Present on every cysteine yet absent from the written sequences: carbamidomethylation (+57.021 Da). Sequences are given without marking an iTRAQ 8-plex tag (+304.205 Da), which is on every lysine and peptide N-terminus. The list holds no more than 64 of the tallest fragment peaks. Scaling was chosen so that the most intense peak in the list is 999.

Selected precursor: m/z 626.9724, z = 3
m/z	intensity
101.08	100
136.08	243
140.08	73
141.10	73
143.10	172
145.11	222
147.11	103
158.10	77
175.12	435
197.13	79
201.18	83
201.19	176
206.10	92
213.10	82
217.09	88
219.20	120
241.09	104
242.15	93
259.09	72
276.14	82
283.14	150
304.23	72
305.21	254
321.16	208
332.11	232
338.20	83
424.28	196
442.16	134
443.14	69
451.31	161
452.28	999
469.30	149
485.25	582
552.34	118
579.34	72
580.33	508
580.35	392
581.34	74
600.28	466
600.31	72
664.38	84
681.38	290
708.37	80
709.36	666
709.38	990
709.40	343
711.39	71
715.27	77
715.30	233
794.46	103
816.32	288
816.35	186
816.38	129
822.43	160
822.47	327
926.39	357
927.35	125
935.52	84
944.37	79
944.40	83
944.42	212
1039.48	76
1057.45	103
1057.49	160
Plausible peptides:
  FQELLQTDDFYR, very strong
Modifications: only the fixed ones
Precursor error: -27.3 ppm
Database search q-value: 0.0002
Neutral mass: 1877.895 Da
Marked peaks: [(158.10, "y1-NH3"), (305.21, "tag ion"), (452.28, "b1"), (485.25, "y3"), (552.34, "a2"), (600.28, "y4"), (681.38, "a3"), (709.38, "b3"), (715.30, "y5"), (816.35, "y6"), (822.47, "b4"), (926.39, "y7-H2O"), (944.40, "y7"), (1039.48, "y8-H2O"), (1057.49, "y8")]

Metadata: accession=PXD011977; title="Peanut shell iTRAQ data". The specimen is from Arachis hypogaea. Experimental condition: run type: fraction series; material: shell; extract: high-pH reversed-phase peptide fraction; itraq channels: mixed treatment conditions. Digestion enzyme: trypsin. Instrument | TripleTOF 5600.